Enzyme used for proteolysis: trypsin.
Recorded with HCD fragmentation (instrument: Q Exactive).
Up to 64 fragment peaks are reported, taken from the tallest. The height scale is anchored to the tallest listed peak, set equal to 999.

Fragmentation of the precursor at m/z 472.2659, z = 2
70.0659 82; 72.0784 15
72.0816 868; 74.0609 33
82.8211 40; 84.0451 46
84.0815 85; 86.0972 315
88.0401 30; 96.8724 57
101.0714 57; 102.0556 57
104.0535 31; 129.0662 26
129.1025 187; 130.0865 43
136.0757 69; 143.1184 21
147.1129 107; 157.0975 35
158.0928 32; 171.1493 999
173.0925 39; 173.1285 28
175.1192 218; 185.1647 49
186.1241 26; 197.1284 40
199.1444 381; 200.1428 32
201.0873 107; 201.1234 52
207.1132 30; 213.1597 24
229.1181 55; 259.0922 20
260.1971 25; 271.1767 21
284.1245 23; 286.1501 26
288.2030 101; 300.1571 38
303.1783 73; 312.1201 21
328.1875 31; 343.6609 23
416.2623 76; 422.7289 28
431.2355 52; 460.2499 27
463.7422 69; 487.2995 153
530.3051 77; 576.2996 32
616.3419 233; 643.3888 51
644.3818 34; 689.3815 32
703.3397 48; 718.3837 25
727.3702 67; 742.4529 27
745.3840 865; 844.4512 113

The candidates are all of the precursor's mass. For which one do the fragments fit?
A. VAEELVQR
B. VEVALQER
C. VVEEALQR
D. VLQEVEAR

Answer C: VVEEALQR.

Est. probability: 0.99
Explained peaks: a2 at 171.15; V immonium at 72.08; y6 at 745.38; b2 at 199.14; L/I immonium at 86.10; y5 at 616.34; y1 at 175.12; y4 at 487.30; y7 at 844.45; y3 at 416.26; y2 at 303.18; y6-H2O at 727.37; Q immonium at 101.07; E immonium at 102.06; internal VE at 229.12; internal VE-CO at 201.12; E-H2O immonium at 84.05; y1-NH3 at 158.09; b3 at 328.19; y7++ at 422.73; y2-NH3 at 286.15; internal EE at 259.09
Likely also present: AEVIVAANR, 2+, precursor 471.77. Ions: b2 at 201.09; b3 at 300.16; y4 at 431.24; y5 at 530.31; y6 at 643.39; y7 at 742.45